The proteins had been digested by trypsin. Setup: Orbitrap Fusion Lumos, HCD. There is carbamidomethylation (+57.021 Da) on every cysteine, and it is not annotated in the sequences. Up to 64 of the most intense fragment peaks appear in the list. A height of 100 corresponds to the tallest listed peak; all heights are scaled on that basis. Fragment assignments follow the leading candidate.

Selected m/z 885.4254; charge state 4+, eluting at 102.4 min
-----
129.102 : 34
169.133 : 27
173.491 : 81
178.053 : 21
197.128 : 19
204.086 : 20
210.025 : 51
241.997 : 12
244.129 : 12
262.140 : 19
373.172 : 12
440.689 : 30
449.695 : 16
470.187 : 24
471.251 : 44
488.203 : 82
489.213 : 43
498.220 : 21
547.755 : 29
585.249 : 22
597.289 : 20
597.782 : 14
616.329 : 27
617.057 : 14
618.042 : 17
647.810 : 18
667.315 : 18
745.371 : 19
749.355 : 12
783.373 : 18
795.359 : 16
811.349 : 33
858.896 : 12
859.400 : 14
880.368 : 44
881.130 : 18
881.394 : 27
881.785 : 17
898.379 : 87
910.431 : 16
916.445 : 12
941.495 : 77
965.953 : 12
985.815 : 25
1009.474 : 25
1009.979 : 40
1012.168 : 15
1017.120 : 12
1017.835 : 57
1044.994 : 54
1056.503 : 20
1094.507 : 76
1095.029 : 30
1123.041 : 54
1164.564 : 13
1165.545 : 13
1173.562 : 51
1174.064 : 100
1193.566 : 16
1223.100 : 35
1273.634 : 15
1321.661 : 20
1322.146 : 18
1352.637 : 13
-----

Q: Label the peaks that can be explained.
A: y2 +DK 262.14; y5 +KPE 616.33; y6 +E 745.37; y8 +PV 941.50; y8++ 471.25; y14++ 858.90; y16++ +TL 965.95; y17++ +S 1009.47; y18++ +A 1044.99; y20++ +GV 1123.04; y21++ +T 1173.56; y22++ +V 1223.10; b3 +[Acetyl]-SDK 373.17; b4 +D 488.20; b5 +P 585.25; b7 +PE 811.35; b8 +S 898.38; b8++ 449.70; b9++ +P 498.22; b10 +V 1094.51; b10++ 547.76; b11 +V 1193.57; b11++ 597.29; b12++ +T 647.81; b28+++ 1017.84; y1-H2O 129.10; y2-H2O 244.13; y21-H2O++ 1164.56; b4-H2O 470.19; b8-H2O 880.37; b8-H2O++ 440.69; b9-H2O++ 489.21; b13-H2O++ 667.32; internal-PV-CO 169.13; internal-PV 197.13; y14++ iso1 859.40; y17++ iso1 1009.98; y21++ iso1 1174.06

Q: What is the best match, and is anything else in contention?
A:
1. [Acetyl]-SDKDPPESPVVTGVASTLKDENCEPVEKPEDK, firm

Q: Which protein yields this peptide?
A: Protein FAM114A2 (Fam114a2, Q8VE88), residues 2 to 33.

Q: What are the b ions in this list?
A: b3, b4, b5, b7, b8, b9, b10, b11, b12 and b28.

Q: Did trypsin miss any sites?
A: missed=2; after K3 and K19.

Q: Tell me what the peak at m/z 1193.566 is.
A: Identity of m/z 1193.566: b11 - the first 11 residues (SDKDPPESPVV), charge 1+.